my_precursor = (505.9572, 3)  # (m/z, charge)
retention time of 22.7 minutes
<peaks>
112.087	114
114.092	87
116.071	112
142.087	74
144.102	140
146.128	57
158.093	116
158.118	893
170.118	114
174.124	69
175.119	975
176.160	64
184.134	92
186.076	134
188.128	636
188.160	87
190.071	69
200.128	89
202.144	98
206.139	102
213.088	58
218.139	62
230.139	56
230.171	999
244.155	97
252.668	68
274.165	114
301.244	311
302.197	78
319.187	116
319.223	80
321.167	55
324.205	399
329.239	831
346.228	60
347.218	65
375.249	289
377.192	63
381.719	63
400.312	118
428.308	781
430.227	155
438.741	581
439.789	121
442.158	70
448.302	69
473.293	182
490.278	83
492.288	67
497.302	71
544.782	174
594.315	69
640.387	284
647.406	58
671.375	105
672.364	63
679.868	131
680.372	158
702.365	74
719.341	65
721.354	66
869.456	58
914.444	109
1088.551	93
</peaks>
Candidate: (tmt)-VVPN(deam)NDK(tmt)DR
Conf.: 98%
Elemental formula: C59[13C]8H112N16[15N]2O21
Theoretical neutral mass: 1514.8459 Da
Cleavages seen: 6 of 8
Precursor neutral mass: 1514.850 Da
Order not shown by the fragments: P3-N4, K7-D8
Ion assignments:
| m/z | ion |
|---|---|
| 112.09 | immonium R-NH3 |
| 158.09 | y1-NH3 |
| 175.12 | y1 |
| 213.09 | int PN(deam) |
| 230.17 | intact tag |
| 301.24 | a1 |
| 324.21 | y3^2 |
| 329.24 | b1 |
| 381.72 | y4^2 |
| 400.31 | a2 |
| 428.31 | b2 |
| 430.23 | y5-NH3^2 |
| 438.74 | y5^2 |
| 442.16 | int PN(deam)ND |
| 473.29 | int DK(tmt) |
| 544.78 | y7^2 |
| 594.32 | y8^2 |
| 640.39 | b4 |
| 647.41 | y3 |
| 671.38 | b8^2 |
| 702.37 | int N(deam)NDK(tmt) |
| 869.46 | b6 |
| 914.44 | int PN(deam)NDK(tmt)D |
| 1088.55 | y7 |

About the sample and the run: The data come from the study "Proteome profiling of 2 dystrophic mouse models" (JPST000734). Sampled organism(s): Mus musculus. Recorded for this sample: strain: C57BL/6 background; material: tibialis anterior muscle; health: mixed: healthy and Duchenne muscular dystrophy models; time: 16 weeks of age; multiplexed genotypes: wild type, mdx, mdx52 (3 mice each); fraction: IEF fraction 46. The peptides result from digestion with trypsin. Spectra from Q Exactive, fragmentation method HCD.